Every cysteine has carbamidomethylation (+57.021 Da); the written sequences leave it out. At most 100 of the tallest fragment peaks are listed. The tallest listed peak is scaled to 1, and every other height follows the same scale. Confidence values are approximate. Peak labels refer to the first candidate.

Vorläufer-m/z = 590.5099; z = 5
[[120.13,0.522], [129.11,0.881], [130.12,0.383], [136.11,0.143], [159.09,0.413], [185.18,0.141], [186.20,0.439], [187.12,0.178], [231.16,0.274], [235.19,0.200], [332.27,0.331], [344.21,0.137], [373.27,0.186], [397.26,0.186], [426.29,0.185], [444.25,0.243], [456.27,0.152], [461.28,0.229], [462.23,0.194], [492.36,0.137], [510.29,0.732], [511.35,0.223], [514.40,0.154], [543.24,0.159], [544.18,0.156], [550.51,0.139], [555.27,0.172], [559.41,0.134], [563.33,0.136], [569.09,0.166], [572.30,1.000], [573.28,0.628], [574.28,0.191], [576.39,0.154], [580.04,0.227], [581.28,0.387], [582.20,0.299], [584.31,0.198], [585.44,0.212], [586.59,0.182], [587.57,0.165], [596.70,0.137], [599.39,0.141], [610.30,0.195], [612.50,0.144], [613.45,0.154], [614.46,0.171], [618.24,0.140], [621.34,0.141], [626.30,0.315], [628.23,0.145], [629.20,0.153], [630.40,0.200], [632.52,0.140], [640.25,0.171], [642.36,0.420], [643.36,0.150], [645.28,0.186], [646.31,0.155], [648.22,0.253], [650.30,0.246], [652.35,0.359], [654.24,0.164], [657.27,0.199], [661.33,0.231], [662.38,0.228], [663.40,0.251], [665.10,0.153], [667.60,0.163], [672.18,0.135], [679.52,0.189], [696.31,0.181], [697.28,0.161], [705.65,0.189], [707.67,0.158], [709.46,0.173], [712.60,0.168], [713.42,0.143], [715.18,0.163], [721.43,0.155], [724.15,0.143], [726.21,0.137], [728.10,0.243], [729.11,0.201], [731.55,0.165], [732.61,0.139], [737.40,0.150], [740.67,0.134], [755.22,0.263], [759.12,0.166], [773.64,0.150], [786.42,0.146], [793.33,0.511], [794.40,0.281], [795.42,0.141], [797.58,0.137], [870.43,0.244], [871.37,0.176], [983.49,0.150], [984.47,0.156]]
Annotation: 129.11 is a1+ or y1-H2O+, 159.09 is Imm-W, 456.27 is b3+, 510.29 is y4+, 511.35 is y4+ iso1, 642.36 is b4+, 643.36 is b4+ iso1, 696.31 is y5+, 728.10 is b12++, 737.40 is b5-H2O+, 793.33 is y6+, 794.40 is y6+ iso1, 870.43 is b6+, 871.37 is b6+ iso1, 983.49 is b7+ or y17++
Ranked matches:
* RLWWLDLKSGAQATWTELPWPHEK (confidence 98%)
Calculated mass: 2947.5133 Da | Precursor mass error: -0.1 ppm | Intensity explained: 22% | Cleavages seen: 7 of 23 | Organism: Homo sapiens | Order not fixed by the main ion series: R1-W3, L5-D6, L7-Q12, A13-L18, P21-K24

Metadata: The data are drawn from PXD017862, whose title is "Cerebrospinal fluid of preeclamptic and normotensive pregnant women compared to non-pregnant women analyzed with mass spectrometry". Species: Homo sapiens. Recorded for this sample: material: cerebrospinal fluid; clinical group: non-pregnant. Protein cleavage by trypsin. Fragment spectra were generated by HCD and measured on Orbitrap Fusion Lumos. Expect fragment mass errors of up to 0.5 m/z.